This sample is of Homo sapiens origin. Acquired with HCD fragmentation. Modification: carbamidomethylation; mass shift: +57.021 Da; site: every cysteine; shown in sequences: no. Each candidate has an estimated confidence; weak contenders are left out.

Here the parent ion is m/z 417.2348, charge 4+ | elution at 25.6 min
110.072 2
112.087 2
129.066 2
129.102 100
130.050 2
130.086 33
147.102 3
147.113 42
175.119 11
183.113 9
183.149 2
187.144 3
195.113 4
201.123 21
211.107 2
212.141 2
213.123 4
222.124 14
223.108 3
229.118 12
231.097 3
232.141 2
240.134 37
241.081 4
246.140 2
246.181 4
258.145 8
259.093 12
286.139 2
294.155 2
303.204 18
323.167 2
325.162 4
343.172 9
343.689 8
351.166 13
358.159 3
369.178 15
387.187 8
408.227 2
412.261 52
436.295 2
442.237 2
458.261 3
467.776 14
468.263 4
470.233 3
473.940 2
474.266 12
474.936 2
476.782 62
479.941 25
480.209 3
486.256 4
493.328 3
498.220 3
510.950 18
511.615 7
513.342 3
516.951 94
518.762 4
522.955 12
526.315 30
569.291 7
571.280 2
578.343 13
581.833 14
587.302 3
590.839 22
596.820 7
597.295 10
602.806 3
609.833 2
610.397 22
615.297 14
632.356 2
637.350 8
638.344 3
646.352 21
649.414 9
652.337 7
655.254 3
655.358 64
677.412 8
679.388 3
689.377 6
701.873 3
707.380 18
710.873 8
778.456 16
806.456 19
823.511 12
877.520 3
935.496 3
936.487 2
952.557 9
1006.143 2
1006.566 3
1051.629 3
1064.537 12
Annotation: 147.113 -> y1, 246.181 -> y2, 303.204 -> y3, 513.342 -> y5, 610.397 -> y6, 823.511 -> y8, 412.261 -> y8++, 952.557 -> y9, 476.782 -> y9++, 1051.629 -> y10, 526.315 -> y10++, 590.839 -> y11++, 655.358 -> y12++, 479.941 -> y13+++, 522.955 -> y14+++, 229.118 -> b2, 486.256 -> b4, 615.297 -> b5, 710.873 -> b13++, 129.102 -> y1-H2O, 130.086 -> y1-NH3, 467.776 -> y9-H2O++, 581.833 -> y11-H2O++, 646.352 -> y12-H2O++, 211.107 -> b2-H2O, 701.873 -> b13-H2O++, 201.123 -> a2, 458.261 -> a4, 587.302 -> a5, 195.113 -> int PP, 231.097 -> int EE-CO, 240.134 -> int EK-H2O, 241.081 -> int EE-H2O, 258.145 -> int EK, 259.093 -> int EE, 286.139 -> int VEG, 325.162 -> int EGR-H2O, 343.172 -> int EGR, 358.159 -> int EEV, 369.178 -> int EKE-H2O, 387.187 -> int EKE, 112.087 -> Imm-R-NH3
Leading candidate: VEKEEVEGRPPIGVK, very strong, 99%
Mods: none
Monoisotopic mass: 1664.9097 Da
Protein match: AP-1 complex subunit mu-2 (AP1M2, Q9Y6Q5)
Residues: 365-379
Organism: Homo sapiens
Measured neutral mass: 1664.910 Da